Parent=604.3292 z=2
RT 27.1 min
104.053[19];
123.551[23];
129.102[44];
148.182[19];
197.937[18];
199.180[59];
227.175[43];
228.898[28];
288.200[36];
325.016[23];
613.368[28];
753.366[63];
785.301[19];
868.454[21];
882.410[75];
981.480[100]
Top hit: LLVEYAVNMR, 90%
Mods: none; Monoisotopic mass: 1206.6431 Da; Mass error: +0.6 ppm; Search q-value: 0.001; Species: Eubacterium maltosivorans; Stretches of unproven order: Y5-R10
Fragment matches: 104.05 [M immonium], 199.18 [a2], 227.18 [b2], 753.37 [y6], 882.41 [y7], 981.48 [y8]

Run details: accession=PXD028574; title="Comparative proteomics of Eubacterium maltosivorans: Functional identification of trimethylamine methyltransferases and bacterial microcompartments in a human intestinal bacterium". Organism of origin: Eubacterium maltosivorans. Eubacterium maltosivorans, a human gut bacterium, was grown on different quaternary amines (carnitine, choline, betaine) and a further condition to identify proteins such as trimethylamine methyltransferases and bacterial microcompartment proteins involved in their degradation. Each condition was done in two biological replicates and analysed by shotgun proteomics. The sample: material: cells; medium: basal medium with 2.5 g/L peptone and 2.5 g/L yeast extract; time: late exponential phase. Digestion enzyme: trypsin. Instrument: Orbitrap Exploris 480 (fragmentation by HCD).